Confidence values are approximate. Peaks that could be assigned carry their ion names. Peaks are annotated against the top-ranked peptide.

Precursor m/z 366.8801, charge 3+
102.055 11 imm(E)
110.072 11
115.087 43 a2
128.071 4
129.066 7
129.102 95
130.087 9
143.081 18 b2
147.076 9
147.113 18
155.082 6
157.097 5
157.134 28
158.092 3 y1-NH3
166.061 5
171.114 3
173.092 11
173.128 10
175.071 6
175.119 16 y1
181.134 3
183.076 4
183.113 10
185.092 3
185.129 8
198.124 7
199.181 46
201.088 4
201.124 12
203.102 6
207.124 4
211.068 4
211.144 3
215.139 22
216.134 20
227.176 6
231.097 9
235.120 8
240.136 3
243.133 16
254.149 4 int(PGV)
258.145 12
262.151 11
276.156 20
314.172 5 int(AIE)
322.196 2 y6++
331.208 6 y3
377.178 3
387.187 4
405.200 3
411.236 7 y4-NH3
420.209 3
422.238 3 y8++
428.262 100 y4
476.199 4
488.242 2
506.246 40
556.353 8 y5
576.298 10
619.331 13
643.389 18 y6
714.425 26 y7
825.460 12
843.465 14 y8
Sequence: AAIEASKPGVR
Est. probability: 0.99
Also possible: none close
Modified residues: none
Precursor mass error: -0.8 ppm
Bonds covered: 8 of 10
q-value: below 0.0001
Taxon: Bacillus subtilis
Observed mass: 1097.618 Da
Residues the ladder does not order: G9-V10

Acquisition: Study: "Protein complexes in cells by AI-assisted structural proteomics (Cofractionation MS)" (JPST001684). This sample is of Bacillus subtilis subsp. subtilis str. 168 origin. Experimental condition: strain: 168. Digested with trypsin. MS used: Q Exactive.